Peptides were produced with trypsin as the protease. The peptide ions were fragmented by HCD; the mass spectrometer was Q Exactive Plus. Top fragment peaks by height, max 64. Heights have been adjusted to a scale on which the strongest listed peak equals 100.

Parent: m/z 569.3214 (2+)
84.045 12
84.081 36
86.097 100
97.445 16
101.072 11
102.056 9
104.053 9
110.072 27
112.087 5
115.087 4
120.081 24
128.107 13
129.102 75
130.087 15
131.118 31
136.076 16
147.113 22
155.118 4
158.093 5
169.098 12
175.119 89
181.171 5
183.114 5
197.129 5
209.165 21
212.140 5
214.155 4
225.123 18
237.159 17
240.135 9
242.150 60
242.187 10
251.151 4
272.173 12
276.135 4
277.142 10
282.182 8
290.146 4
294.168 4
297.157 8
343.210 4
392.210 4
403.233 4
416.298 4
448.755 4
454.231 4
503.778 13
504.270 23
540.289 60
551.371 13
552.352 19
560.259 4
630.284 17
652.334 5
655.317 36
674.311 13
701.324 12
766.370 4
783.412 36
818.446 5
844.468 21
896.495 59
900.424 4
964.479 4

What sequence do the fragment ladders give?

Charge 2+ and m/z 569.3214 put the neutral mass of the precursor at 1136.628 Da.

The y series is read from the C-terminus and starts from water plus a proton (19.018):
y1 175.119: +156.101 = R
y2 290.146: +115.027 = D
y3 403.233: +113.087 = L/I
y4 540.289: +137.056 = H
y5 655.317: +115.028 = D
y6 783.412: +128.095 = K
y7 896.495: +113.083 = L/I
What is left from the last y ion to MH+: 241.14 = a gap consistent with L/I + Q

These steps get as far as (241.14 Da)LKDHLDR, leaving the gaps open. I and L are not distinguished.

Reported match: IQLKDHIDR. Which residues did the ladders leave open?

241.14 Da is IQ, whose residues add up to 241.143.
Calculated mass 1136.630 Da; observed 1136.628 Da.

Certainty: 0.99
Peak annotations: imm Q-NH3 84.05; imm K-NH3 84.08; imm L/I 86.10; imm Q 101.07; imm H 110.07; imm R-NH3 112.09; y1-NH3 158.09; y1 175.12; a2 214.16; b2-NH3 225.12; b2 242.15; internal LK 242.19; internal HI 251.15; y2 290.15; y6^2 392.21; y3 403.23; y7^2 448.76; y8-H2O^2 503.78; y8-NH3^2 504.27; y4 540.29; y5 655.32; y6 783.41; y7 896.50